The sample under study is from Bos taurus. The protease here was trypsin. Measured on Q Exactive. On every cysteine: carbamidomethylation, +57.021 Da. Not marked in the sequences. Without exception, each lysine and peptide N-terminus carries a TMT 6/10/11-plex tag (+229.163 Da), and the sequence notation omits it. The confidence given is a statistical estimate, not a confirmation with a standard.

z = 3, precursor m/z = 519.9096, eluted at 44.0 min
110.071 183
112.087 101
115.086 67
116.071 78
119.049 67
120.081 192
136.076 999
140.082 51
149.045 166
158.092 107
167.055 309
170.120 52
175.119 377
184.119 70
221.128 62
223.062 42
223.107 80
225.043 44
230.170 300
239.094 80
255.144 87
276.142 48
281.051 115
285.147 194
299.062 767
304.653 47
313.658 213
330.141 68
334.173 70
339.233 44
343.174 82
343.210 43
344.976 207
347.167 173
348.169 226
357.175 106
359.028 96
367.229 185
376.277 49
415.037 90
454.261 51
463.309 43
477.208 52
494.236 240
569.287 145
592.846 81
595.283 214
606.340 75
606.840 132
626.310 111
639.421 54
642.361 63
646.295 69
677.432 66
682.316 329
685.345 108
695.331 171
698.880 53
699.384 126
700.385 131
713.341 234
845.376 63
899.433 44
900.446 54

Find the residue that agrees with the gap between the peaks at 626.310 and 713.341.
The distance between the peaks is 87.031, which fits the residue mass of serine (S), 87.032.

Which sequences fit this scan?
1. HSDGSYSTFGDR	firm, 99%

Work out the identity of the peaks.
136.076 → imm(Y)
175.119 → y1+
682.316 → y6+
230.170 → intact tag
494.236 → y4+
713.341 → b5+
348.169 → b5-H2O++
595.283 → y5+
313.658 → b4++
285.147 → b3++
120.081 → imm(F)
367.229 → b1+
110.071 → imm(H)
347.167 → y3+
695.331 → b5-H2O+
569.287 → b3+
626.310 → b4+
685.345 → a5+
158.092 → y1-NH3+
357.175 → b5++
112.087 → imm(R-NH3)
184.119 → b1++
330.141 → y3-NH3+
845.376 → y7+
477.208 → y4-NH3+
454.261 → b2+
276.142 → b3-H2O++
304.653 → b4-H2O++
339.233 → a1+

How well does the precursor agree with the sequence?
Against the calculated m/z of 519.9092, the error is +0.7 ppm.

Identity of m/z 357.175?
The identity of the m/z 357.175 peak is b5++: the first 5 residues (HSDGS), charge 2+.